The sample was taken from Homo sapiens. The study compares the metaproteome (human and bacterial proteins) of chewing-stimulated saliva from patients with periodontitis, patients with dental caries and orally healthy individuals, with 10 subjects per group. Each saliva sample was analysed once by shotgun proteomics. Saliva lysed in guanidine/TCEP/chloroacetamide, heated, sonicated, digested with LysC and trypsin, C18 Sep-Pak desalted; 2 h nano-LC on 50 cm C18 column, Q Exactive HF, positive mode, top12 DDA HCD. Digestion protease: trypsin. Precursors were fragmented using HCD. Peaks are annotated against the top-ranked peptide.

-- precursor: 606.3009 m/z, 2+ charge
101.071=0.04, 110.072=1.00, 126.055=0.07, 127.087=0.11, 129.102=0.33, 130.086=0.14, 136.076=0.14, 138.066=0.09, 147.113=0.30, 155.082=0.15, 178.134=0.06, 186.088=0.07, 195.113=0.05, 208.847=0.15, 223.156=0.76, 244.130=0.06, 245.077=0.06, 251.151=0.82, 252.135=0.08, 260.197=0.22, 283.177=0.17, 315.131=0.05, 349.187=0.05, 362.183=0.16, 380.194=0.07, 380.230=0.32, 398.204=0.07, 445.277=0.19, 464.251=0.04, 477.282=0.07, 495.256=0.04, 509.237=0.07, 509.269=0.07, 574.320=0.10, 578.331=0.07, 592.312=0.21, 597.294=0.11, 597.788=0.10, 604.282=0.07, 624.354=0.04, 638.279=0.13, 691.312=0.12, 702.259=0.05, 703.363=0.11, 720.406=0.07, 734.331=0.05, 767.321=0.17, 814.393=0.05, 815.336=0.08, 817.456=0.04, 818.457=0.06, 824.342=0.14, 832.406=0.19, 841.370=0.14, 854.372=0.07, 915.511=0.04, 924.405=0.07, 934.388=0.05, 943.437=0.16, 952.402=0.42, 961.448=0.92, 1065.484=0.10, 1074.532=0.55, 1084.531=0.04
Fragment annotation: -
Hits: unknown